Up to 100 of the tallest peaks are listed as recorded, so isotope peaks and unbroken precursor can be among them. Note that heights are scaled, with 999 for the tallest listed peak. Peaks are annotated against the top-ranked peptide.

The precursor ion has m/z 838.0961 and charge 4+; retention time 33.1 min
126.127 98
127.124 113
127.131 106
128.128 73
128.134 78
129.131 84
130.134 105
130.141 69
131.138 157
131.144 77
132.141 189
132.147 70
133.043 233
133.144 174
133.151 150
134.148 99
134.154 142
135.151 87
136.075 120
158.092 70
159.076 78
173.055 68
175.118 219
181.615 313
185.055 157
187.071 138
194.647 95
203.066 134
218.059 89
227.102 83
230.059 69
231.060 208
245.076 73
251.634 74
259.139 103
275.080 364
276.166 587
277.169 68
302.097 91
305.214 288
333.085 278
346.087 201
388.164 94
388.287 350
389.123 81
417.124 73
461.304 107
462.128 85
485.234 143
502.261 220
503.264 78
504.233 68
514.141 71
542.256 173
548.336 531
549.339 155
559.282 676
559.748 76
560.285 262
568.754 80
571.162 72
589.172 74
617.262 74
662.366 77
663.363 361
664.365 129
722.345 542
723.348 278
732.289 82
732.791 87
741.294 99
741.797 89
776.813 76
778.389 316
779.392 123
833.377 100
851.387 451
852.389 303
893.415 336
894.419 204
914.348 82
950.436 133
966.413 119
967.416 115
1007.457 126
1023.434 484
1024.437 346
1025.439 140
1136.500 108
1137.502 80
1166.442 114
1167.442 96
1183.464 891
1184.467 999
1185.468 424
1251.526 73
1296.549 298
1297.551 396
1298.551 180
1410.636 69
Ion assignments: 175.12 y1+ +R | 276.17 y2+ +T | 502.26 y4+ +PE | 251.63 y4++ | 559.28 y5+ +G | 722.35 y6+ +Y | 851.39 y7+ +E | 966.41 y8+ +D | 1023.43 y9+ +G | 1183.46 y10+ +C(cam) | 1296.55 y11+ +I | 548.34 b2+ +DK(tmtpro) | 663.36 b3+ +D | 778.39 b4+ +D | 893.42 b5+ +D | 950.44 b6+ +G | 1007.46 b7+ +G | 504.23 b7++ | 1136.50 b8+ +E | 568.75 b8++ | 1251.53 b9+ +D | 741.29 b11++ +DD | 776.81 b12++ +A | 158.09 y1-NH3+ | 259.14 y2-NH3+ | 485.23 y4-NH3+ | 542.26 y5-NH3+ | 833.38 y7-H2O+ | 1166.44 y10-NH3+ | 559.75 b8-H2O++ | 617.26 b9-H2O++ | 732.29 b11-H2O++ | 159.08 internal-GE-CO | 173.06 internal-DG | 187.07 internal-GE | 203.07 internal-DD-CO | 218.06 internal-C(cam)G | 227.10 internal-PE | 231.06 internal-DD | 245.08 internal-ED | 275.08 internal-NC(cam) | 302.10 internal-GED | 333.09 internal-C(cam)GD | 346.09 internal-DDD | 388.16 internal-C(cam)NL | 389.12 internal-NC(cam)N | 417.12 internal-GEDD | 462.13 internal-C(cam)GDE | 133.04 immonium C(cam) | 136.08 immonium Y | 305.21 tag ion | 126.13 reporter ion | 127.12 reporter ion | 127.13 reporter ion | 128.13 reporter ion | 128.13 reporter ion | 129.13 reporter ion | 130.13 reporter ion | 130.14 reporter ion | 131.14 reporter ion | 131.14 reporter ion | 132.14 reporter ion | 132.15 reporter ion | 133.14 reporter ion | 133.15 reporter ion | 134.15 reporter ion | 134.15 reporter ion | 135.15 reporter ion | 277.17 y2+ isotope | 503.26 y4+ isotope | 549.34 b2+ isotope | 560.29 y5+ isotope | 664.37 b3+ isotope | 723.35 y6+ isotope | 732.79 b11-H2O++ isotope | 741.80 b11++ isotope | 779.39 b4+ isotope | 852.39 y7+ isotope | 894.42 b5+ isotope | 967.42 y8+ isotope | 1024.44 y9+ isotope | 1025.44 y9+ 2nd isotope | 1137.50 b8+ isotope | 1167.44 y10-NH3+ isotope | 1184.47 y10+ isotope | 1185.47 y10+ 2nd isotope | 1297.55 y11+ isotope | 1298.55 y11+ 2nd isotope
Proposed sequence: DK(tmtpro)DDDGGEDDDANC(cam)NLIC(cam)GDEYGPETR
Confidence: 0.65
Competing matches: K(tmtpro)DDDDGGEDDDANC(cam)NLIC(cam)GDEYGPETR 0.30
The peaks leave doubt about the order of one residue pair.
Observed mass: 3348.355 Da

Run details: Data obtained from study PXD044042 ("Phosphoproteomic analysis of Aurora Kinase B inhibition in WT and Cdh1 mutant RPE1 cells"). This one is from Homo sapiens. Sample conditions: strain: RPE1; material: cells; tmt mix: wild type and Cdh1 mutant, barasertib and untreated. The sample was digested using trypsin. The mass spectrometer used was Orbitrap Eclipse, with HCD as the fragmentation method.